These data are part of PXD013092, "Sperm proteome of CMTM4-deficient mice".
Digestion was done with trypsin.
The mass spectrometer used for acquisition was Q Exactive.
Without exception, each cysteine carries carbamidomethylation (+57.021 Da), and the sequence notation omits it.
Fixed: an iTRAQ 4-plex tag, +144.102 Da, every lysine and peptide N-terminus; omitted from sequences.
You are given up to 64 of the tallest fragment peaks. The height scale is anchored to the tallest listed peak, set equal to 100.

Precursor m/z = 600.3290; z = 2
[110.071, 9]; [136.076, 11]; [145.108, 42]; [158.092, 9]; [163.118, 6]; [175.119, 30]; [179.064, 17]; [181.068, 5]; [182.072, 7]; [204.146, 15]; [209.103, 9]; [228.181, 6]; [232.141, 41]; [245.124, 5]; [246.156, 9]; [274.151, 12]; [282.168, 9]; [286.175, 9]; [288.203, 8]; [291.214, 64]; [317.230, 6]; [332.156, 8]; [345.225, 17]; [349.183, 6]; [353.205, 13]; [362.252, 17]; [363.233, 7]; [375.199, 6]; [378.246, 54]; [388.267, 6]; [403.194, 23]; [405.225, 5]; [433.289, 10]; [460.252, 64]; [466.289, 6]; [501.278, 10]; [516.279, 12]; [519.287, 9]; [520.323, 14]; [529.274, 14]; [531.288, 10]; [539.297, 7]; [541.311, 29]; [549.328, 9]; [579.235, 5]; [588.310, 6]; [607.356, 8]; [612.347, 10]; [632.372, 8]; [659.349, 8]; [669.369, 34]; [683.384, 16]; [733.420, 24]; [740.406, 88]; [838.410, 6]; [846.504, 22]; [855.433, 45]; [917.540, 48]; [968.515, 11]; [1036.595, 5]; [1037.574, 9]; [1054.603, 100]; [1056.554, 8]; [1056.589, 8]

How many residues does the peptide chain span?
Length: 9 residues.

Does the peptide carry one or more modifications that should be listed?
Yes. Reportable: deamidation on N3.

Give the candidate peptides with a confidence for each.
SLN(+0.98)AGAYSK
Reliability: 0.99

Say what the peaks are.
291.214 = y1 | 378.246 = y2 | 541.311 = y3 | 612.347 = y4 | 669.369 = y5 | 740.406 = y6 | 855.433 = y7 | 968.515 = y8 | 232.141 = b1 | 345.225 = b2 | 460.252 = b3 | 531.288 = b4 | 588.310 = b5 | 659.349 = b6 | 838.410 = y7-NH3 | 204.146 = a1 | 317.230 = a2 | 136.076 = imm(Y) | 145.108 = tag ion

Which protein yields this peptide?
Palmitoyl-protein thioesterase 1 (Ppt1, O88531), residues 166 to 174.

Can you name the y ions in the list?
y1, y2, y3, y4, y5, y6, y7 and y8.

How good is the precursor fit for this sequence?
The calculated m/z is 600.3291, so the error is -0.2 ppm.

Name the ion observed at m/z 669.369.
At m/z 669.369: y5, corresponding to the last 5 residues (GAYSK), charge 1+.